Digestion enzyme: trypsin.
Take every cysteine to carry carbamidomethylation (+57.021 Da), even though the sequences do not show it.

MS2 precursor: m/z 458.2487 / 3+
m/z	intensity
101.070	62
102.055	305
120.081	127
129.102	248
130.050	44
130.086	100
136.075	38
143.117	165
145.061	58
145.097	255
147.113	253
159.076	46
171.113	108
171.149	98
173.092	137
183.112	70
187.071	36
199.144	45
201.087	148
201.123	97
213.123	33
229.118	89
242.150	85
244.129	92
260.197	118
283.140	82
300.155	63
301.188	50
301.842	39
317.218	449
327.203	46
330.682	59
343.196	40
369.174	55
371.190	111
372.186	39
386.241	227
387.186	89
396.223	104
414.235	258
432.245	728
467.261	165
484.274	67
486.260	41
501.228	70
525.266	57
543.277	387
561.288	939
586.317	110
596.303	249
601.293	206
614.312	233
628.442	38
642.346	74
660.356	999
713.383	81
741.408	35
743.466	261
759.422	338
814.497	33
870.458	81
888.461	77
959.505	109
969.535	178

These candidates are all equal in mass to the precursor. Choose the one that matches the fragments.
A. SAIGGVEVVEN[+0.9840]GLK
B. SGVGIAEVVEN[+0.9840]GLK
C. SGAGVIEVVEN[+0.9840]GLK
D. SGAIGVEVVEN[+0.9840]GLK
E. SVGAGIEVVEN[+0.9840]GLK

Pick B, SGVGIAEVVEN[+0.9840]GLK.

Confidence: 99%
Assignments:
E immonium	102.055
y(1)-H2O	129.102
y(1)-NH3	130.086
internal GI-CO	143.117
b(2)	145.061
y(1)	147.113
internal GI	171.113
internal VV-CO	171.149
internal AE-CO	173.092
internal VV	199.144
internal AE	201.087
internal EV-CO	201.123
internal EV	229.118
internal GIA	242.150
b(3)	244.129
y(2)	260.197
b(4)-H2O	283.140
internal AEV	300.155
y(3)	317.218
internal GVGI	327.203
y(6)++	330.682
internal GIAE	371.190
a(5)	386.241
b(5)-H2O	396.223
b(5)	414.235
y(4)	432.245
b(6)-H2O	467.261
y(5)-H2O	543.277
y(5)	561.288
a(7)	586.317
b(7)-H2O	596.303
b(7)	614.312
y(6)-H2O	642.346
y(6)	660.356
b(8)	713.383
y(7)-H2O	741.408
y(7)	759.422
y(8)-H2O	870.458
y(8)	888.461
y(9)	959.505